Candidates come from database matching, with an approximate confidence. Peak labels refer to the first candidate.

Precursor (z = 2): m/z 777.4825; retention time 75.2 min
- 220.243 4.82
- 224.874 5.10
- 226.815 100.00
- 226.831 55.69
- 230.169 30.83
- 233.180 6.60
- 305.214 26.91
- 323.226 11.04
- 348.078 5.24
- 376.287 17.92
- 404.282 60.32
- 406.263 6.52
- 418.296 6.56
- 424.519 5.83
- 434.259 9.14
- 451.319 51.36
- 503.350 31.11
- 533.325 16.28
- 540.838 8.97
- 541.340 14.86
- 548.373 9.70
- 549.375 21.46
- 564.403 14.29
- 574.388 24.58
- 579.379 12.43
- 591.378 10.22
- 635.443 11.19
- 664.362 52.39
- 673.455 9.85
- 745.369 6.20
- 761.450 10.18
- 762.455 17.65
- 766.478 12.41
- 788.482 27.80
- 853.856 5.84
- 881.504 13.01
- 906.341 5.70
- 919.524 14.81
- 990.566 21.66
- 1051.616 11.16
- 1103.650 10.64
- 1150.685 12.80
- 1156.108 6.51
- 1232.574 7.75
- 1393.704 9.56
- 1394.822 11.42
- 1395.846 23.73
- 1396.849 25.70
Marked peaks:
  451.319 y1 +K(+304.21)
  564.403 y2 +I
  635.443 y3 +A
  766.478 y4 +M
  881.504 y5 +D
  1051.616 y7 +AV
  1150.685 y8 +V
  404.282 b1 +(+304.21)-V
  503.350 b2 +V
  574.388 b3 +A
  673.455 b4 +V
  788.482 b5 +D
  919.524 b6 +M
  990.566 b7 +A
  1103.650 b8 +I
  376.287 a1
  305.214 cleaved tag
Best candidate: (+304.21)-VVAVDMAIK(+304.21)
Conf.: 0.99
Mass error: -0.2 ppm
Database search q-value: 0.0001
Taxon: Bdellovibrio bacteriovorus
Precursor neutral mass: 1552.950 Da

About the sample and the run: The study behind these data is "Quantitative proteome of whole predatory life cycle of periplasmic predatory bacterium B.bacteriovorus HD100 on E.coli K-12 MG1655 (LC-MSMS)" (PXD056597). The sample was sourced from Bdellovibrio bacteriovorus HD100. Experimental condition: strain: HD100 and K-12 MG1655; material: cell pellet; genotype: wild type; medium: Ca/HEPES buffer. Proteolysis was carried out with trypsin. The measurements were made on Orbitrap Fusion Lumos.